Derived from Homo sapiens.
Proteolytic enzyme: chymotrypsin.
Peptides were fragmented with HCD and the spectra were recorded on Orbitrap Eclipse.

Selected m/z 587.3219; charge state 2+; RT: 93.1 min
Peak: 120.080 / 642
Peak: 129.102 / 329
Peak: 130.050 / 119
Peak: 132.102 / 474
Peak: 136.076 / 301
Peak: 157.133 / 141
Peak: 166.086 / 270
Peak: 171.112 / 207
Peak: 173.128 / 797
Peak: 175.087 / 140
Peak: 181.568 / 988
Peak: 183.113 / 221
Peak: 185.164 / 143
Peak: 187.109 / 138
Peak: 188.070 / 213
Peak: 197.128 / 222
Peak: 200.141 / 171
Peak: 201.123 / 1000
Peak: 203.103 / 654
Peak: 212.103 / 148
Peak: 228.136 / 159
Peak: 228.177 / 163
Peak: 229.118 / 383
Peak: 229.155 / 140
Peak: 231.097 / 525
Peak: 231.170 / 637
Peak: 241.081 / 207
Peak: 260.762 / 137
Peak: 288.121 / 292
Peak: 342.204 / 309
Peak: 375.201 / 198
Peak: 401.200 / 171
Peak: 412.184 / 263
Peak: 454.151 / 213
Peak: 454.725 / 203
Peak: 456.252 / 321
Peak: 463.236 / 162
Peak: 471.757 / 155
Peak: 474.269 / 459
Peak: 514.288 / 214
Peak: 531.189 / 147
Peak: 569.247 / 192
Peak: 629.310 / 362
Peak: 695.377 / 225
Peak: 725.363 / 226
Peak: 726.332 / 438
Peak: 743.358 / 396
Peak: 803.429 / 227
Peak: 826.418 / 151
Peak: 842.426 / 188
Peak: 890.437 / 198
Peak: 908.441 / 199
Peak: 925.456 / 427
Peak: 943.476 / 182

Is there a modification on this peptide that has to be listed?
The answer is no.

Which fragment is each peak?
132.102 is y1+; 231.170 is y2+; 231.097 is b2+; 288.121 is b3+; 401.200 is b4+; 514.288 is b5+; 629.310 is b6+; 743.358 is b7+; 842.426 is b8+; 943.476 is b9+; 726.332 is b7-NH3+; 925.456 is b9-H2O+; 203.103 is a2+; 342.204 is LLD internal

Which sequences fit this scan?
TEGLLDNVTVL
P(correct): 99%
Not ruled out: none close